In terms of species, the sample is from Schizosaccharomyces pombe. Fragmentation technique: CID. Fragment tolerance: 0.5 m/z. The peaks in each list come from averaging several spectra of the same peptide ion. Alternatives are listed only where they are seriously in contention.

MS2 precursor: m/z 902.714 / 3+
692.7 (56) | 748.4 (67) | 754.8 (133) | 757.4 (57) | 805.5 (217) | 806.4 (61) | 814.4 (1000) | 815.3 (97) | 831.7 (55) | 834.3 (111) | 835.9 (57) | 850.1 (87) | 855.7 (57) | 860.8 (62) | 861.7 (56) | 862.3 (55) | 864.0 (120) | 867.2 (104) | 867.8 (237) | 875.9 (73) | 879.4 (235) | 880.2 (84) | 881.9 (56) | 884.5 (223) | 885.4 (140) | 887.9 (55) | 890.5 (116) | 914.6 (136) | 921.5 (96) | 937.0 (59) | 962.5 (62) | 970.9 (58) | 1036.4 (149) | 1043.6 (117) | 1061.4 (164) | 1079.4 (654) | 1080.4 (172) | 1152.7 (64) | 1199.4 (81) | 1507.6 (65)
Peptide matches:
1. EGGPFDYLTVNENAYDSPM[Oxidation]DADNR | probable, 90%
Modifications: oxidation on M19 | Elemental formula: C114H164N30O45S | Theoretical neutral mass: 2705.1188 Da | From protein: Eukaryotic translation initiation factor 3 subunit D (moe1, O94236) | Protein positions: 297-320 | Protein's organism: Schizosaccharomyces pombe
Peak labels:
y12²⁺ 692.7
b14²⁺ 754.8
y13²⁺ 757.4
y14-H2O²⁺ 805.5
y14²⁺ 814.4
y7 834.3
b15²⁺ 835.9
y15²⁺ 864.0
b8 879.4
b16-H2O²⁺ 884.5
y16²⁺ 914.6
y8 921.5
b17²⁺ 937.0
y17²⁺ 970.9
y9 1036.4
y18-H2O²⁺ 1043.6
b10-H2O 1061.4
b10 1079.4
b10 isotope 1080.4
y10 1199.4
b14 1507.6